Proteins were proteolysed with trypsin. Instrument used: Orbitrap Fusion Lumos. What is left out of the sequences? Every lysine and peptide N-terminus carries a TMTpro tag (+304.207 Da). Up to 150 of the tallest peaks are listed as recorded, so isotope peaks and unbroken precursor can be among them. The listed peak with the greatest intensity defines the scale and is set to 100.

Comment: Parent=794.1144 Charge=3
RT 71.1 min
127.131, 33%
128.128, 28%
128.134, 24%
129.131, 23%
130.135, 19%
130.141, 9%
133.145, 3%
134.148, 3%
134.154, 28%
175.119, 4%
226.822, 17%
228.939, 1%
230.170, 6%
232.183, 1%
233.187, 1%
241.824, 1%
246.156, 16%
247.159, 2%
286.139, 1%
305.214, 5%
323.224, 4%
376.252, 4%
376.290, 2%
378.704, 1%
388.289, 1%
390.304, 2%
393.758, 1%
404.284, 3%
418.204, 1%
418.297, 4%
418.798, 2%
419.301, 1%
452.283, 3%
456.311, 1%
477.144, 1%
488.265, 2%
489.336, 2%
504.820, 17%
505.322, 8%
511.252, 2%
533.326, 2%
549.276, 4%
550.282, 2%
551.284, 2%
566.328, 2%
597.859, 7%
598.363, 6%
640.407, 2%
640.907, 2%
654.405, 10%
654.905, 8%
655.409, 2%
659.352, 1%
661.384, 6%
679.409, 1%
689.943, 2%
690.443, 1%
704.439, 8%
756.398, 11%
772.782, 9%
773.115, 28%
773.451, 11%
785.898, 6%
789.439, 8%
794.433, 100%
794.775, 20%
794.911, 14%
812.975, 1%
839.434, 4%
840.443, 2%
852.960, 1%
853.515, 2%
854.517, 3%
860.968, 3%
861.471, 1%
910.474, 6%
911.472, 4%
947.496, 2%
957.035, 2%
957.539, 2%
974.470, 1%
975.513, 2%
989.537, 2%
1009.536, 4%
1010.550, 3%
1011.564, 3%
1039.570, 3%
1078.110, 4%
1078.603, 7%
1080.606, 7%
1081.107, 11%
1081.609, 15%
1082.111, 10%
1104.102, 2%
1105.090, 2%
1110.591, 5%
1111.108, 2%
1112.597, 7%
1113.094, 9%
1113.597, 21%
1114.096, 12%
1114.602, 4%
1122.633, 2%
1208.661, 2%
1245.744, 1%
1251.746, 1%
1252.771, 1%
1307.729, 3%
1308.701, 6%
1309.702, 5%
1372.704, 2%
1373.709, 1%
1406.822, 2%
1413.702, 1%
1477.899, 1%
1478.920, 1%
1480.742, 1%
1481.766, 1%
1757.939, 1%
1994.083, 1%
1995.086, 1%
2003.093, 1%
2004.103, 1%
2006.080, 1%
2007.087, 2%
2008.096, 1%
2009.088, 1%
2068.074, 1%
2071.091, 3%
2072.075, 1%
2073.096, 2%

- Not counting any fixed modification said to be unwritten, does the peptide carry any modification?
  Yes: oxidation on M9.

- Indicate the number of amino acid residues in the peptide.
  A total of 16 residues.

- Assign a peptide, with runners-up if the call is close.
  1. VKGDWLVAM[Oxidation]PQGLDAR, probability 0.99

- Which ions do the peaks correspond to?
  127.131 (tag reporter); 128.128 (tag reporter); 128.134 (tag reporter); 129.131 (tag reporter); 130.135 (tag reporter); 130.141 (tag reporter); 133.145 (tag reporter); 134.148 (tag reporter); 134.154 (tag reporter); 175.119 (y1); 246.156 (y2); 247.159 (y2 13C); 286.139 (internal GLD); 305.214 (tag ion); 376.290 (a1); 378.704 (y7++); 404.284 (b1); 504.820 (b4++); 505.322 (b4++ 13C); 511.252 (internal PQGLD); 597.859 (b5++); 598.363 (b5++ 13C); 654.405 (b6++); 654.905 (b6++ 13C); 655.409 (b6++ 13C2); 659.352 (y6); 756.398 (y7); 772.782 (precursor-CH4SO+++); 812.975 (b9++); 839.434 (y8-CH4SO); 840.443 (y8-CH4SO 13C); 910.474 (y9-CH4SO); 911.472 (y9-CH4SO 13C); 974.470 (y9); 1009.536 (y10-CH4SO); 1122.633 (y11-CH4SO); 1308.701 (y12-CH4SO); 1309.702 (y12-CH4SO 13C); 1372.704 (y12); 1373.709 (y12 13C); 1477.899 (b8)